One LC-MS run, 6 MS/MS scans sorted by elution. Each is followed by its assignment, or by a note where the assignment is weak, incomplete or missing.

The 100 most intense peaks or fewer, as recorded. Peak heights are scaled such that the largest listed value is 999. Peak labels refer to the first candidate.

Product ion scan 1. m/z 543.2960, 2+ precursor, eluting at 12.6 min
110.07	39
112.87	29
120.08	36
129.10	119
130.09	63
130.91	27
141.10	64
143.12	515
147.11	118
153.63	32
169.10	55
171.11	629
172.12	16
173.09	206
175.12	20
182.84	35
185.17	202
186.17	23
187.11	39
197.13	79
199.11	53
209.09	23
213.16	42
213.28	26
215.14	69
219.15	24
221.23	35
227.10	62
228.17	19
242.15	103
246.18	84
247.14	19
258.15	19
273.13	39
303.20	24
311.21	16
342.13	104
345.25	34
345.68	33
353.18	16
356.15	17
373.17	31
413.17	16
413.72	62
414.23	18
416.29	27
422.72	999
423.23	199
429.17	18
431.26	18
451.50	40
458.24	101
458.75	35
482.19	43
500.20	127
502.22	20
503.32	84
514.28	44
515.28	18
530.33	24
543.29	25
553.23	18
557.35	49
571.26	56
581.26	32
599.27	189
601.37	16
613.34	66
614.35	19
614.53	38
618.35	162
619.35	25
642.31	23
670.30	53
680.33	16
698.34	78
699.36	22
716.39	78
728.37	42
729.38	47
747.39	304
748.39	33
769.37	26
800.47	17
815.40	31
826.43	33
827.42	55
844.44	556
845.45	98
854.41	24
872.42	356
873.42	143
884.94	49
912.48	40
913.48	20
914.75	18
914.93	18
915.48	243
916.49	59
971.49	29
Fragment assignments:
y1	147.11
y2	246.18
y3	345.25
y4	416.29
y5	503.32
y6	618.35
y7	747.39
y8	844.44
y8 2+	422.72
y9	915.48
y9 2+	458.24
b2	171.11
b3	242.15
b7	670.30
y1-H2O	129.10
y1-NH3	130.09
y2-H2O	228.17
y7-H2O	729.38
y8-H2O	826.43
y8-H2O 2+	413.72
a2	143.12
a7	642.31
precursor 2+	543.29
int(AP-CO)	141.10
int(AP)	169.10
int(PE-CO)	199.11
int(PE-H2O)	209.09
int(PE)	227.10
int(SAV)	258.15
int(PED)	342.13
int(DSAV)	373.17
int(APED)	413.17
int(PEDSA)	500.20
int(PEDSAV)	599.27
b2 isotope	172.12
y8 2+ isotope	423.23
y9 2+ isotope	458.75
y6 isotope	619.35
y7 isotope	748.39
y8 isotope	845.45
y9 isotope	916.49
Sequences that fit:
* AVAPEDSAVVK | 0.99
Precursor mass error: +0.9 ppm
Bond coverage: 9 of 10

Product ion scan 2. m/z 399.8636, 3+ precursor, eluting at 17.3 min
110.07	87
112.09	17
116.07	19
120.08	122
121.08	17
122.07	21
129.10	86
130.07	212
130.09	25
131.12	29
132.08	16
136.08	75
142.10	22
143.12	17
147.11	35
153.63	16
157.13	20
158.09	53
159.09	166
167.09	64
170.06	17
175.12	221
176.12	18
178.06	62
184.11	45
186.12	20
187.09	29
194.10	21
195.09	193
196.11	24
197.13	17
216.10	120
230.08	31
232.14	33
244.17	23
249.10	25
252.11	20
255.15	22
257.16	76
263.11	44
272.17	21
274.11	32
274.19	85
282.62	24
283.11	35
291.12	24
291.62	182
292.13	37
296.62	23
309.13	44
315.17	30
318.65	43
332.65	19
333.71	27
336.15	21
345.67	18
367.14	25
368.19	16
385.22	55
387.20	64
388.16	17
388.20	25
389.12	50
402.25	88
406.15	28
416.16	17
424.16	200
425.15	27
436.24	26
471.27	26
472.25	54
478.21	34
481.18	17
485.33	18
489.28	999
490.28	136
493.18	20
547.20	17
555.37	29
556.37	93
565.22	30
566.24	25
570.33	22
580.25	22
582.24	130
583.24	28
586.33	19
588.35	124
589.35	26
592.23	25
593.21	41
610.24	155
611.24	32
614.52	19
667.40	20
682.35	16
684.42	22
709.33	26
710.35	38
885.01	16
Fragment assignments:
y1	175.12
y2	274.19
y3	402.25
y4	489.28
y5	588.35
b2	195.09
b3	309.13
b4	424.16
b5	610.24
y1-NH3	158.09
y2-NH3	257.16
y3-NH3	385.22
y4-H2O	471.27
y4-NH3	472.25
y5-H2O	570.33
b3-H2O	291.12
b4-H2O	406.15
b5-H2O	592.23
b5-NH3	593.21
b5-H2O 2+	296.62
a2	167.09
a5	582.24
int(SQ)	216.10
int(ND)	230.08
int(HN)	252.11
int(VSQ)	315.17
int(HND)	367.14
int(NDW)	416.16
imm H	110.07
imm R-NH3	112.09
imm W	159.09
y1 isotope	176.12
y4 isotope	490.28
a5 isotope	583.24
y5 isotope	589.35
b5 isotope	611.24
Sequences that fit:
* GHNDWVSQVR | 0.99
Precursor mass error: +0.3 ppm
Bond coverage: 8 of 9

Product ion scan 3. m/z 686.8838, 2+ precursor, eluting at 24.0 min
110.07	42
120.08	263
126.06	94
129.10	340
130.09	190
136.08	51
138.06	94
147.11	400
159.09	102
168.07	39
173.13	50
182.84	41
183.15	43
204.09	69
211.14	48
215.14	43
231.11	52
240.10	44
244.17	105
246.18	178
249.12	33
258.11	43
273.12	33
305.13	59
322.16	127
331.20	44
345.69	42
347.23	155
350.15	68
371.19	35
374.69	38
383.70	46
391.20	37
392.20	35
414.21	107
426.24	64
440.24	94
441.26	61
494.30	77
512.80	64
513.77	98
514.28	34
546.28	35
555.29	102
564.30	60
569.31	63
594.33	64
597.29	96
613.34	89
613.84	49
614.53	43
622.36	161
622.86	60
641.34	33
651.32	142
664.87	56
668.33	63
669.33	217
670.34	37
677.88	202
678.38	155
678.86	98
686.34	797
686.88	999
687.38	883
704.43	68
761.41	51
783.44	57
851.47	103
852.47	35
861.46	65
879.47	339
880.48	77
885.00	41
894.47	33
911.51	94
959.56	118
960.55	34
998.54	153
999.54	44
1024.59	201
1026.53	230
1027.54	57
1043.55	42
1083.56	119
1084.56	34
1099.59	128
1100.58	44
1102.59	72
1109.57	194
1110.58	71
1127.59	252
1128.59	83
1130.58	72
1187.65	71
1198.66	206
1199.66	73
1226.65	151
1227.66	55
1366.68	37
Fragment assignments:
y1	147.11
y2	246.18
y3	347.23
y4	494.30
y6	704.43
y9	959.56
y11 2+	622.36
b2	258.11
b3	414.21
b6	669.33
b7 2+	383.70
b8	879.47
b9	1026.53
b9 2+	513.77
b10	1127.59
b10 2+	564.30
b11	1226.65
y1-H2O	129.10
y1-NH3	130.09
b2-H2O	240.10
b6-H2O	651.32
b7-H2O 2+	374.69
b8-H2O	861.46
b10-H2O	1109.57
b10-H2O 2+	555.29
a8	851.47
a9	998.54
a10	1099.59
a11	1198.66
precursor-H2O 2+	677.88
precursor 2+	686.88
int(PL-CO)	183.15
int(PL)	211.14
int(FT-H2O)	231.11
int(FT)	249.12
int(PGTPLF)	613.34
imm F	120.08
b9 2+ isotope	514.28
b6 isotope	670.34
precursor-H2O 2+ isotope	678.38
b8 isotope	880.48
a9 isotope	999.54
b9 isotope	1027.54
b10-H2O isotope	1110.58
b10 isotope	1128.59
a11 isotope	1199.66
b11 isotope	1227.66
Sequences that fit:
* EQRPGTPLFTVK | 0.99
Precursor mass error: +1.5 ppm
Bond coverage: 9 of 11

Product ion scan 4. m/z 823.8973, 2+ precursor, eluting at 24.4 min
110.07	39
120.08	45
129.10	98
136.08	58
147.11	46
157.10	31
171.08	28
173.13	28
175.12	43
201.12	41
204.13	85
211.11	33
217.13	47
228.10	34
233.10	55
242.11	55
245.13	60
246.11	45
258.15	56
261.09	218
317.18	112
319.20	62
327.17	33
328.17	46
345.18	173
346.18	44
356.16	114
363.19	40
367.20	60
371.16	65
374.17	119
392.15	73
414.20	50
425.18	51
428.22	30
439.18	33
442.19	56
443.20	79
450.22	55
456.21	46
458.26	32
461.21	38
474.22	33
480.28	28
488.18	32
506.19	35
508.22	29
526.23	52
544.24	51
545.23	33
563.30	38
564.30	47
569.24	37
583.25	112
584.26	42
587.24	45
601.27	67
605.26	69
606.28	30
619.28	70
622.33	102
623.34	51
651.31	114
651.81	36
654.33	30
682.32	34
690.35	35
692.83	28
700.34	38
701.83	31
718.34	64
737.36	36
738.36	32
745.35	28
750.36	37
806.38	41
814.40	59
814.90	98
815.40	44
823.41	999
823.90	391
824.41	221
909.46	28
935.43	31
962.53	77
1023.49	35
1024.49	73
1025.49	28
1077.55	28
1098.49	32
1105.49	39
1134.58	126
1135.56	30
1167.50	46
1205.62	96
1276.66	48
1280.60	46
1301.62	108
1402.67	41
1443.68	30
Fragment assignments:
y1	147.11
y2	204.13
y3	367.20
y4	480.28
y9	1105.49
y11	1301.62
y11 2+	651.31
y12	1402.67
y12 2+	701.83
y13 2+	750.36
b2	245.13
b10	1167.50
b11	1280.60
y1-H2O	129.10
y9-H2O 2+	544.24
y12-H2O 2+	692.83
b3-H2O	328.17
a2	217.13
precursor-H2O 2+	814.90
imm H	110.07
imm F	120.08
imm Y	136.08
y11 2+ isotope	651.81
precursor-H2O 2+ isotope	815.40
Sequences that fit:
* FPTPVSH(cam)NDDLYGK | 0.65
* anything else | 0.35

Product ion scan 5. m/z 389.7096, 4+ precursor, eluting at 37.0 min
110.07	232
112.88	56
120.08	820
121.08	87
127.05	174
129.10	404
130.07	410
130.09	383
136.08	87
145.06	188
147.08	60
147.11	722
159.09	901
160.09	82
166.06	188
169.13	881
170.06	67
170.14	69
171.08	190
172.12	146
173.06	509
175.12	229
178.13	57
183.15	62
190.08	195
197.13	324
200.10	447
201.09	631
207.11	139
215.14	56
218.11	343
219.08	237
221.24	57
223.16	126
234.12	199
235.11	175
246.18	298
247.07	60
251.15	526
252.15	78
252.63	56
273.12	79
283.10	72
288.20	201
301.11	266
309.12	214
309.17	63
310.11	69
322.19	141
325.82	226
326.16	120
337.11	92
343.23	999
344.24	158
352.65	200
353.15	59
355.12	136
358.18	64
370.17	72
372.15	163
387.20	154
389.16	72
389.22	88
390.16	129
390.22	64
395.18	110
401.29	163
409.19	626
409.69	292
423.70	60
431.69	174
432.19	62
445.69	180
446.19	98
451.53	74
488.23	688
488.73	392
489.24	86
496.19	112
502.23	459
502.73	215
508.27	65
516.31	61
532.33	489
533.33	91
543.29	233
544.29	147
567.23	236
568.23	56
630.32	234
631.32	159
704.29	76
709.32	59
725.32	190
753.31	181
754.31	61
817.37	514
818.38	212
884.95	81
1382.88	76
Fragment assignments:
y1	147.11
y2	246.18
y3	343.23
y3 2+	172.12
b2	251.15
b3	322.19
b4	508.27
b7	817.37
b7 2+	409.19
b8 2+	502.23
y1-H2O	129.10
y1-NH3	130.09
a2	223.16
int(HGD)	310.11
int(HAW)	395.18
int(WHGD)	496.19
imm H	110.07
imm W	159.09
imm W isotope	160.09
b2 isotope	252.15
y3 isotope	344.24
b7 2+ isotope	409.69
b8 2+ isotope	502.73
b7 isotope	818.38
Sequences that fit:
* LHAWHGDWPLPVK | 0.99
Precursor mass error: -0.2 ppm
Bond coverage: 8 of 12

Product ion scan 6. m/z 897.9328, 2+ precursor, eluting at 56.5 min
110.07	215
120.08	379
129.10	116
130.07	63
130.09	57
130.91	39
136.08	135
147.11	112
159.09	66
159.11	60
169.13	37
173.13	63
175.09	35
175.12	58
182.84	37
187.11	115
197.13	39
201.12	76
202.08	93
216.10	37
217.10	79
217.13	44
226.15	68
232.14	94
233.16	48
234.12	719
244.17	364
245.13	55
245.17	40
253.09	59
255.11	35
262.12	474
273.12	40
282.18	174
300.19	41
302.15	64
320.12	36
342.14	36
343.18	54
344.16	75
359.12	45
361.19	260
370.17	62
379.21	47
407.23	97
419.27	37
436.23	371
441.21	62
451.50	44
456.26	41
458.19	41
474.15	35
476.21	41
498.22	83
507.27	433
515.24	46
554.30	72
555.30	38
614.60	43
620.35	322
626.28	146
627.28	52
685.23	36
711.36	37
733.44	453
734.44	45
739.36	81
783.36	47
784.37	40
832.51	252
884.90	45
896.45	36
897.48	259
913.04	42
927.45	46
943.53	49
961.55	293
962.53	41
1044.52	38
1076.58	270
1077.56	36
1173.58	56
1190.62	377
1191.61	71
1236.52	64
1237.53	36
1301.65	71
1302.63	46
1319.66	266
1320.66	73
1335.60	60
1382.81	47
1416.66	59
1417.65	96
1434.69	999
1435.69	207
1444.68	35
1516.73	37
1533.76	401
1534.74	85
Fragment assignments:
y1	175.12
y2	232.14
y3	379.21
y4	436.23
y5	507.27
y6	620.35
y7	733.44
y8	832.51
y9	961.55
y10	1076.58
y11	1190.62
y12	1319.66
y13	1434.69
y14	1533.76
b2	262.12
b3	361.19
b4	476.21
b13	1416.66
y11-NH3	1173.58
y12-H2O	1301.65
y12-NH3	1302.63
y13-NH3	1417.65
y14-NH3	1516.73
b3-H2O	343.18
b3-NH3	344.16
a2	234.12
int(DEN)	359.12
int(DEND)	474.15
imm F	120.08
y7 isotope	734.44
y12 isotope	1320.66
y13 isotope	1435.69
Sequences that fit:
* NFVDENDEVLLAGFGR | 0.99
Precursor mass error: -4.1 ppm
Bond coverage: 14 of 15

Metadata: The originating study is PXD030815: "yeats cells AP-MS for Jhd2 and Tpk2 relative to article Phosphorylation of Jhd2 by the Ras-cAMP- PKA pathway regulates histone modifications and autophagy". Sample from Saccharomyces cerevisiae. Yeast grown in YPD to OD600 1.0; bead-beater lysis; anti-FLAG or IgG bead pull-down of tagged bait; on-bead reduction, alkylation, trypsin digestion; C18 desalting; nanoLC (PepMap C18, 70 min gradient) on Q Exactive HF, DDA; Proteome Discoverer search with phosphosites. Experimental condition: material: affinity-purified protein complexes from cell lysate; medium: YPD rich medium; time: grown to OD600 1.0; extract: anti-FLAG or IgG bead affinity purification, on-bead trypsin digest. Protein digestion was performed with trypsin. MS/MS on Q Exactive HF, fragmentation by HCD.